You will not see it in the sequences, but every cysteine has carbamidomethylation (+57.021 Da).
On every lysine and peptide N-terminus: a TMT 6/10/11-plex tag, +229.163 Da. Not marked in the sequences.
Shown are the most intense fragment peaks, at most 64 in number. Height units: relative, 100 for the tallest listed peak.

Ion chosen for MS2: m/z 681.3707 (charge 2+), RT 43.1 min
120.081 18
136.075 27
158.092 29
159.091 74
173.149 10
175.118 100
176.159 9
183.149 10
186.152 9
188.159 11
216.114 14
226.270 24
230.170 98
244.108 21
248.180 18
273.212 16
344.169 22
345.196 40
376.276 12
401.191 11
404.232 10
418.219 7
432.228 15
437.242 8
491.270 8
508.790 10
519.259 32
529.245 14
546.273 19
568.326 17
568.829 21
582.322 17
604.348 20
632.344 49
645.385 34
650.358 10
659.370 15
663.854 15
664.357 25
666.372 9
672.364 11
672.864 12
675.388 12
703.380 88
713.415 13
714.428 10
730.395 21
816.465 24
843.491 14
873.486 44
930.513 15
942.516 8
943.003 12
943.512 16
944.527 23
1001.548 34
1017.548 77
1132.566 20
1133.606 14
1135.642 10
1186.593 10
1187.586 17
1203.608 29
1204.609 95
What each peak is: 175.118 y1 +R; 418.219 y3 +GW; 546.273 y5 +GA; 730.395 y7 +AL; 843.491 y8 +L; 930.513 y9 +S; 1017.548 y10 +S; 345.196 b1 +D; 432.228 b2 +S; 519.259 b3 +S; 632.344 b4 +L; 703.380 b5 +A; 816.465 b6 +L; 873.486 b7 +G; 944.527 b8 +A; 1001.548 b9 +G; 158.092 y1-17; 344.169 y2-17; 401.191 y3-17; 529.245 y5-17; 404.232 a2; 491.270 a3; 604.348 a4; 675.388 a5; 672.364 precursor-18^2; 672.864 precursor-17^2; 216.114 int(GW-28); 244.108 int(GW); 159.091 imm(W); 230.170 cleaved tag
Candidate: DSSLALGAGWR
Probability correct: 0.99
Modified residues: only the fixed ones
Molecular formula: C57[13C]4H97N16[15N]O18
Share of listed intensity explained: 61%
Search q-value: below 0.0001
Source protein: Translation factor GUF1, mitochondrial (GUF1, Q8N442)
Taxon: Homo sapiens
Observed mass: 1360.727 Da
Order not fixed by the main ion series: none

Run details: The analysed material came from Homo sapiens. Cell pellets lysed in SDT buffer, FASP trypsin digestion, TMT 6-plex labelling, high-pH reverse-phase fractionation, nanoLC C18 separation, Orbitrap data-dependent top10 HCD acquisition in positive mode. The sample: strain: SaOS-2; material: osteosarcoma cells; tmt mix: MST4 overexpression and empty vector control, three replicates each. Protease: trypsin. Instrument: Orbitrap Fusion (fragmentation by HCD).